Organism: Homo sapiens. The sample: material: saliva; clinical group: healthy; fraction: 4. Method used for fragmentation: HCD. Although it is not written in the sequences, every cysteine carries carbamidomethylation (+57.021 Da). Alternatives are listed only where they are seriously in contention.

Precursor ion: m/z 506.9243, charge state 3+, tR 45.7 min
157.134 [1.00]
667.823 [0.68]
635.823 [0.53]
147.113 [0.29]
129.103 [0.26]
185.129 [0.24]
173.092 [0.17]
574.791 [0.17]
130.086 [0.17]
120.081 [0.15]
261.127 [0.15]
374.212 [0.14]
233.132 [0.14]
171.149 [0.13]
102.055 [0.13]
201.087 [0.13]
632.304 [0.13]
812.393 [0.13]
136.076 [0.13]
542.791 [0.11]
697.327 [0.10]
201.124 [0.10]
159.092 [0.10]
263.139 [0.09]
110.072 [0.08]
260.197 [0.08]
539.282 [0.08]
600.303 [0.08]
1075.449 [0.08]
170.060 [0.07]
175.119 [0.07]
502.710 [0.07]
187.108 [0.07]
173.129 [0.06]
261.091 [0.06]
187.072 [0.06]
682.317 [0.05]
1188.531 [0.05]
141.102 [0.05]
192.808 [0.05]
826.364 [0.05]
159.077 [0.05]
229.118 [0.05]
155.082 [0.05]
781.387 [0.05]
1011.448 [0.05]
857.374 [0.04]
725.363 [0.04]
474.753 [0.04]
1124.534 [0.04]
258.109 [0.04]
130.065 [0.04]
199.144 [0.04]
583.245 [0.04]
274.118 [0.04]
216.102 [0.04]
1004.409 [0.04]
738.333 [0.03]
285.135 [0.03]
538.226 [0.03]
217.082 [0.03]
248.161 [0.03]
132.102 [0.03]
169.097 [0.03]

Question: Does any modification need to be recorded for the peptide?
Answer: Yes. Modification(s): oxidation on M11.

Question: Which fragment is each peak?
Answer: y1+ +K 147.11, y2+ +L 260.20, y8++ 474.75, y10++ +AE 574.79, y11++ +D 632.30, y12++ +A 667.82, b2+ +AI 185.13, b11+ 1188.53, y1-H2O+ 129.10, y1-NH3+ 130.09, y10-CH4SO++ 542.79, y11-CH4SO++ 600.30, y12-CH4SO++ 635.82, b11-CH4SO+ 1124.53, a2+ 157.13, int(AD-CO) 159.08, int(AE-CO) 173.09, int(AD) 187.07, int(AE) 201.09, int(EQ) 258.11, imm E 102.06

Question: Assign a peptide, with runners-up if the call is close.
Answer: AIADAEQRGEM[Oxidation]ALK
How sure: 0.99